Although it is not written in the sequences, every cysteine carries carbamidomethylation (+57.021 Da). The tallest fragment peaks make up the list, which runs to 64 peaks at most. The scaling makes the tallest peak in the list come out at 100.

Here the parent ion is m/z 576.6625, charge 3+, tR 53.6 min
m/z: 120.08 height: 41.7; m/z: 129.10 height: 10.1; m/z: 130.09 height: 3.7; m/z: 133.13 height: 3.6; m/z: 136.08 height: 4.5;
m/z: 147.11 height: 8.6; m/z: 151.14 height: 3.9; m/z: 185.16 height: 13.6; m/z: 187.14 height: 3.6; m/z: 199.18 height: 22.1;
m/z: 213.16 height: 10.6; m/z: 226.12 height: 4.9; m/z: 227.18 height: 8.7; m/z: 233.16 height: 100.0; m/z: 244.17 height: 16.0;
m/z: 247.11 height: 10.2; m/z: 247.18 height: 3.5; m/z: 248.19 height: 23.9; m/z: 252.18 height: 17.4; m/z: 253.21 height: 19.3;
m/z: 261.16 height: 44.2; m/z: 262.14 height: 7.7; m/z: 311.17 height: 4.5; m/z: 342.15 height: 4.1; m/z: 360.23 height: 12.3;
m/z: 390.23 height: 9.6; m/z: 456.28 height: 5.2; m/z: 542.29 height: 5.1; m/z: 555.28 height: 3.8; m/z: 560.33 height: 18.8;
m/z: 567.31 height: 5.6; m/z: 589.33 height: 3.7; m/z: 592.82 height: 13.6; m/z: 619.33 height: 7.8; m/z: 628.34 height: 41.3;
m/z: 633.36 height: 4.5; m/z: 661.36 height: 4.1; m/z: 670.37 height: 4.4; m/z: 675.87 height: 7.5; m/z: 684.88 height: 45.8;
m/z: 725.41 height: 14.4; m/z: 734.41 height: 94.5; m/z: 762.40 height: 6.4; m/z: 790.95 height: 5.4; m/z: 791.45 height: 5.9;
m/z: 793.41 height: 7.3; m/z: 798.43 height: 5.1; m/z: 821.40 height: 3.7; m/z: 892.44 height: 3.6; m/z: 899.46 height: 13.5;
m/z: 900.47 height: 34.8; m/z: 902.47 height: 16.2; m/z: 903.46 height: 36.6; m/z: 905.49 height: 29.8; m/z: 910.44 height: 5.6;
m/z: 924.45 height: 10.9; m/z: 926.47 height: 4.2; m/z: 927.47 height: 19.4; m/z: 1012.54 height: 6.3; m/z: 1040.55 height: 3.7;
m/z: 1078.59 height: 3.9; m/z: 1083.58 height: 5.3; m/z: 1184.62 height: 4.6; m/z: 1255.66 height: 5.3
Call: FIVLATALHEKDKDK, very high
Backbone bonds with an ion: 13 of 14; From protein: Rho guanine nucleotide exchange factor 10 (ARHGEF10, O15013); Residues whose order the peaks leave open: K11-D12
Identified fragments: imm F (120.08) | y1-H2O (129.10) | y1-NH3 (130.09) | y1 (147.11) | internal-IV-CO (185.16) | internal-IV (213.16) | a2 (233.16) | b2 (261.16) | y2 (262.14) | b3 (360.23) | y3 (390.23) | y9^2 (542.29) | y10^2 (592.82) | y11-H2O^2 (619.33) | y11^2 (628.34) | y5 (633.36) | b12-NH3^2 (661.36) | y12-H2O^2 (675.87) | y12^2 (684.88) | b13-NH3^2 (725.41) | y13^2 (734.41) | y6 (762.40) | y14^2 (790.95) | y14^2 iso1 (791.45) | y7 (899.46) | y8 (1012.54) | y9 (1083.58) | y10 (1184.62) | y11 (1255.66)

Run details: Origin (species): Homo sapiens. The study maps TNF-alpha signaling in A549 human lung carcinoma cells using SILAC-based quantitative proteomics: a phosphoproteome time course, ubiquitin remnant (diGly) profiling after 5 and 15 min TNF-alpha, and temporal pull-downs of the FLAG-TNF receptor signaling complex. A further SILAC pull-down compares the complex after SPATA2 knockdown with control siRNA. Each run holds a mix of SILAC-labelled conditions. The peptides result from digestion with trypsin. The peptide ions were fragmented by HCD.